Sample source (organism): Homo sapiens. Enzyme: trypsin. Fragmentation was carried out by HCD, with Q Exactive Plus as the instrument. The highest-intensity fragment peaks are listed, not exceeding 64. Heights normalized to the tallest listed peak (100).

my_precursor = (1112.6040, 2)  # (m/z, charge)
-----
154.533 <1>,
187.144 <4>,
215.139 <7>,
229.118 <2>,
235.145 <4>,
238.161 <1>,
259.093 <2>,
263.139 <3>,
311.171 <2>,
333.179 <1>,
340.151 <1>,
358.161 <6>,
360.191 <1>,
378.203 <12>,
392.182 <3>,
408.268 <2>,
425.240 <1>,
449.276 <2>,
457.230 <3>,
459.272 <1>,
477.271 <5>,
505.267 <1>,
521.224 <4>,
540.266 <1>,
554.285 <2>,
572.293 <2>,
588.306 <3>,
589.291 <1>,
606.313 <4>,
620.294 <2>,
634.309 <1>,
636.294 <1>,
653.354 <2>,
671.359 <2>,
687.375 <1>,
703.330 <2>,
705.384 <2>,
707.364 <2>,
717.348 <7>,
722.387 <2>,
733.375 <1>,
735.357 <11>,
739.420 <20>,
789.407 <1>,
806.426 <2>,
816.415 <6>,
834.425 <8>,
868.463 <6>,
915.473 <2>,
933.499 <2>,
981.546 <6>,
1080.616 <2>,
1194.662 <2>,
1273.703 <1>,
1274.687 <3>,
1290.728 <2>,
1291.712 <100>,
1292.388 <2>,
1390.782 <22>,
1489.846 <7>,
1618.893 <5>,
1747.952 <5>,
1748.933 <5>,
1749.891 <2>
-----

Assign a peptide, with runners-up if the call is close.
TLYVEEVVPNVIEPSFGLGR[+6.0201] [firm, 99%]

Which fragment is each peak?
mz,ion
1291.712,y12
1390.782,y13
739.420,y7
378.203,b3
735.357,b6
834.425,b7
717.348,b6-H2O
215.139,b2
1489.846,y14
358.161,int VEE
868.463,y8
981.546,y9
816.415,b7-H2O
477.271,b4
1618.893,y15
606.313,b5
521.224,int YVEE
187.144,a2
235.145,int YV-CO
588.306,b5-H2O
457.230,int VEEV
1274.687,y12-NH3
263.139,int YV
392.182,int YVE
229.118,int VE
1194.662,y11
259.093,int EE
806.426,a7
311.171,int VPN
707.364,a6
722.387,y7-NH3
933.499,b8
449.276,a4
408.268,y4
1080.616,y10
238.161,y2
425.240,int EVVP
360.191,b3-H2O
1273.703,y12-H2O
340.151,int VEE-H2O
687.375,y13-NH3^2
505.267,int LYVE